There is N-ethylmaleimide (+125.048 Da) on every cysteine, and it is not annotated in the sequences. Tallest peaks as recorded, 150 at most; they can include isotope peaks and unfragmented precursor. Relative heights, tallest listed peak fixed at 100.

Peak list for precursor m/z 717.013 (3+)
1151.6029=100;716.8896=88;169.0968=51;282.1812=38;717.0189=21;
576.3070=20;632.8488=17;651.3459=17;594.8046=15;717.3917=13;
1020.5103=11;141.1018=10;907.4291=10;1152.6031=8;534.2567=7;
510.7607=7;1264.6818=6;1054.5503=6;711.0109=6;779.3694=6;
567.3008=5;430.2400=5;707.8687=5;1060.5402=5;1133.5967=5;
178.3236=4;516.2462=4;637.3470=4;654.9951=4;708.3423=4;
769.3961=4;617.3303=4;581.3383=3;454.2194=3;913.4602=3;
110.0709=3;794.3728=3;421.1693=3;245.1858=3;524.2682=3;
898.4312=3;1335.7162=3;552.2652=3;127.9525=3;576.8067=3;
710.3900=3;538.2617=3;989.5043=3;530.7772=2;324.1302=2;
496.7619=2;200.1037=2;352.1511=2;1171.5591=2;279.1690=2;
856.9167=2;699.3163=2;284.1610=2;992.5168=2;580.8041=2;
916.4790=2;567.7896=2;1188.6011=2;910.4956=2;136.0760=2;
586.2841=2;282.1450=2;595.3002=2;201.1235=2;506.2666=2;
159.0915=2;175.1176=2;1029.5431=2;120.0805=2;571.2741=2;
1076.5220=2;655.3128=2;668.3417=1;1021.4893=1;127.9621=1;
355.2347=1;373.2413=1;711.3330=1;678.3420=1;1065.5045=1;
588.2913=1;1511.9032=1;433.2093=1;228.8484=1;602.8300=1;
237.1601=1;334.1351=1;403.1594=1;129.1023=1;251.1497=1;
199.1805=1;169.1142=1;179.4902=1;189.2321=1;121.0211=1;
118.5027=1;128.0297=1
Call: ADHLEEVLASWETTHPGTR [probable]
Calculated mass: 2148.0236 Da; Cleavages seen: 12 of 18; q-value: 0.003; Precursor neutral mass: 2148.017 Da
Fragment annotation: 110.0709 -> H immonium | 159.0915 -> W immonium | 175.1176 -> y(1) | 324.1302 -> b(3) | 430.2400 -> y(4) | 524.2682 -> b(10)-18^2 | 534.2567 -> y(9)-17^2 | 567.3008 -> y(5) | 586.2841 -> y(10)^2 | 654.9951 -> y(17)^3 | 668.3417 -> y(6) | 678.3420 -> y(12)^2 | 711.0109 -> p-18^3 | 711.3330 -> p-17^3 | 717.0189 -> p^3 | 769.3961 -> y(7) | 794.3728 -> b(7) | 856.9167 -> y(15)^2 | 898.4312 -> y(8) | 913.4602 -> y(16)^2 | 1065.5045 -> b(10) | 1171.5591 -> y(10)

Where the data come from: The study covers Yarrowia lipolytica and Rhodotorula toruloides. Sample details: strain: IFO0880; material: cells; method: label-free data-dependent acquisition, Orbitrap Fusion Lumos. The enzyme used for digestion was trypsin. Fragmented using HCD.